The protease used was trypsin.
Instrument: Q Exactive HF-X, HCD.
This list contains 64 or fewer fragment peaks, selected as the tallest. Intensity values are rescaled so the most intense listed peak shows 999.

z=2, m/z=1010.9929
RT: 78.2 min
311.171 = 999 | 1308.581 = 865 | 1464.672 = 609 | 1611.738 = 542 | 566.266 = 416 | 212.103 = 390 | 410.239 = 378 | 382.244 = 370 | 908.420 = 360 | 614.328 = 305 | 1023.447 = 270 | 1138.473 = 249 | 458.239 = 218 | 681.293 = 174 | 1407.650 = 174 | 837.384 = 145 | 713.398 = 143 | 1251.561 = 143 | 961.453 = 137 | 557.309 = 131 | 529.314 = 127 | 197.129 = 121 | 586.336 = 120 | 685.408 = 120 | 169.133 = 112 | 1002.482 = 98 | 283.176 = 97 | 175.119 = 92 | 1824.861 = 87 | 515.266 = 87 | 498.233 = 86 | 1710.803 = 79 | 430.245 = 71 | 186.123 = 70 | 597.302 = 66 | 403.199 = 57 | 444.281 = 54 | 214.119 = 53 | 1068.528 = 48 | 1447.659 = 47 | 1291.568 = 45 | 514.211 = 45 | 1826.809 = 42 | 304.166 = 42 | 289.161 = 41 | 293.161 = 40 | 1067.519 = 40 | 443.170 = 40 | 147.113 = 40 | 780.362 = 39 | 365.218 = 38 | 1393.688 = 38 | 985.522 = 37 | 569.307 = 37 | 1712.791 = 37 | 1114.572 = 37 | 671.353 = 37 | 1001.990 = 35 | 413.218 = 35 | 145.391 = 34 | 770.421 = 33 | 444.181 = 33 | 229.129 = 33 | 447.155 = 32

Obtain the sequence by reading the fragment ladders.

For the precursor at m/z 1010.9929 in charge state 2+, the neutral mass is 2019.971 Da.

y series (read from the C-terminus; start 19.018, water plus a proton):
y1 175.119: +156.101 = R
y2 289.161: +114.042 = N
y4 566.266: +277.105 = tentatively N + Y, order unknown
y5 681.293: +115.027 = D
y6 780.362: +99.069 = V
y7 837.384: +57.022 = G
y8 908.420: +71.036 = A
y9 1023.447: +115.027 = D
y10 1138.473: +115.026 = D
y11 1251.561: +113.088 = L/I
y12 1308.581: +57.020 = G
y13 1407.650: +99.069 = V
y14 1464.672: +57.022 = G
y15 1611.738: +147.066 = F
y16 1710.803: +99.065 = V
y17 1824.861: +114.058 = N
MH+ minus the last y ion: 196.12 = tentatively P + V, order unknown

Stepping through the b ions from the N-terminus, beginning from a proton (1.007):
b2 197.129: +196.122 = tentatively P + V, order unknown
b3 311.171: +114.042 = N
b4 410.239: +99.068 = V
b5 557.309: +147.070 = F
b6 614.328: +57.019 = G
b7 713.398: +99.070 = V
b8 770.421: +57.023 = G

That gives [196.122 Da]NVFGVGLDDAGVD[277.105 Da]NR; these steps do not settle the rest. I and L are not distinguished.

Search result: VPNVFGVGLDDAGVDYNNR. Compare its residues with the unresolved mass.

VP accounts for the 196.122 gap (calc. 196.121).
YN accounts for the 277.105 gap (calc. 277.106).
Total: 2019.965 Da calculated, 2019.971 Da from the precursor.

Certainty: confident, 99%
Annotation:
a(2) 169.133
y(1) 175.119
int. NV-CO 186.123
b(2) 197.129
int. PN 212.103
int. NV 214.119
a(3) 283.176
y(2) 289.161
b(3)-H2O 293.161
int. VFG 304.166
b(3) 311.171
a(4) 382.244
b(4) 410.239
int. PNVF 458.239
a(5) 529.314
b(5) 557.309
y(4) 566.266
a(6) 586.336
b(6)-NH3 597.302
b(6) 614.328
y(5) 681.293
b(7) 713.398
b(8) 770.421
y(6) 780.362
y(7) 837.384
y(8) 908.420
y(18)^2 961.453
precursor-H2O^2 1001.990
precursor-NH3^2 1002.482
y(9) 1023.447
y(10) 1138.473
y(11) 1251.561
y(12) 1308.581
y(13) 1407.650
y(14) 1464.672
y(15) 1611.738
y(16) 1710.803
y(17) 1824.861